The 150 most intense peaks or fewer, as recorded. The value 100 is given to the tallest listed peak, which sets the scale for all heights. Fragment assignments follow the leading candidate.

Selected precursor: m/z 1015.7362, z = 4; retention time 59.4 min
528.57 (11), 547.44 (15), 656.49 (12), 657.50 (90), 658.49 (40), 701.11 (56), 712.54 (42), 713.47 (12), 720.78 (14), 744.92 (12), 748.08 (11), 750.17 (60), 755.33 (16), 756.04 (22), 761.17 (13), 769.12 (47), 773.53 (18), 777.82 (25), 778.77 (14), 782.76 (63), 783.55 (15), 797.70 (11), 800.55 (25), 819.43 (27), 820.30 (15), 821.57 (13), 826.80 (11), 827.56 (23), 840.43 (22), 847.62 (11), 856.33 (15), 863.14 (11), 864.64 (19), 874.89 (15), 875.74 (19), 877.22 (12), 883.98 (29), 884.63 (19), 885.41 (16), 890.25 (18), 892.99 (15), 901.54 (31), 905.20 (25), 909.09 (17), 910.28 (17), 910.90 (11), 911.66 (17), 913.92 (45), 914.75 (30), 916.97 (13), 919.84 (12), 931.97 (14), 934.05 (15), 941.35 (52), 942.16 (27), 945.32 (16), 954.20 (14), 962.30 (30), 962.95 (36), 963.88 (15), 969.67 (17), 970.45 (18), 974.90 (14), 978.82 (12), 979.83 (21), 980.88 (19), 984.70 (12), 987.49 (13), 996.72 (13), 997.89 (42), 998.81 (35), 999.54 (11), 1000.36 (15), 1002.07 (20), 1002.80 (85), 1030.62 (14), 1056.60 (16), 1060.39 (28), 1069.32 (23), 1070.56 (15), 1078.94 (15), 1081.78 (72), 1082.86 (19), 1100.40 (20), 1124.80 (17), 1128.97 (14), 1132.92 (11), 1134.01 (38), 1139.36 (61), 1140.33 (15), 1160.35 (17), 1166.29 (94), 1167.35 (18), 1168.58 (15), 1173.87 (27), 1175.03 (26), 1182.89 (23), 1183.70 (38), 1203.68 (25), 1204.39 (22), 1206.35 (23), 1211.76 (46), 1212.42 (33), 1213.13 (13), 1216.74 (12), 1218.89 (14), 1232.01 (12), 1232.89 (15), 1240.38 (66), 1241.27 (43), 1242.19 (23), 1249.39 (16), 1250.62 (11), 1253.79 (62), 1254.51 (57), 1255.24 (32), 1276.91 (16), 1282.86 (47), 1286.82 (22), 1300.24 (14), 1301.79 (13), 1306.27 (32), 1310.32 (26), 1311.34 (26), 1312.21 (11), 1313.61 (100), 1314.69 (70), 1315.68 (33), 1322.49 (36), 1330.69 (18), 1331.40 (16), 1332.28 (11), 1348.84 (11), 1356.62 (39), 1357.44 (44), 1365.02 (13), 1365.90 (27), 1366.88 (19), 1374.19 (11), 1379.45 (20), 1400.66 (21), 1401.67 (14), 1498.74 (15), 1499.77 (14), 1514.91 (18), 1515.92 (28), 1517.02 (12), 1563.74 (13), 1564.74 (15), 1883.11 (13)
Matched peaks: 657.50 (y12(2+)) | 701.11 (y13(2+)) | 901.54 (y8) | 978.82 (b19(2+)) | 987.49 (b10-NH3) | 1081.78 (y20(2+)) | 1139.36 (y21(2+)) | 1166.29 (y33(3+)) | 1203.68 (y22(2+)) | 1211.76 (y34(3+)) | 1216.74 (y11) | 1249.39 (b24(2+)) | 1254.51 (y23(2+)) | 1313.61 (y12) | 1314.69 (y12 13C) | 1330.69 (b25(2+)) | 1374.19 (b26(2+)) | 1379.45 (y25(2+)) | 1400.66 (y13) | 1401.67 (y13 13C) | 1563.74 (y14)
Suggested sequence: QSPDHPTLGASVLHITEN[Deamidated]GPTEVDYSPSDIQDSSLSHK
Probability correct: 45%
Lower-ranked matches: QSPDHPTLGASVLHITENGPTEVDYSPSDIQDSSLSHK as its M+1 isotope, 25%; Q[Deamidated]SPDHPTLGASVLHITENGPTEVDYSPSDIQDSSLSHK, 10%
Observed mass: 4058.916 Da

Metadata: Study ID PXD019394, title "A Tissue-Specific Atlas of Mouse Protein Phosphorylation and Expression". Sample: Mus musculus. Experimental condition: run type: fraction series; material: brain; extract: whole proteome, in-gel tryptic digest; fraction: 2. The digesting enzyme was trypsin. For these measurements the instrument was LTQ Orbitrap and fragmentation was done by CID. Fragment masses are of low resolution, good to about 0.5 m/z.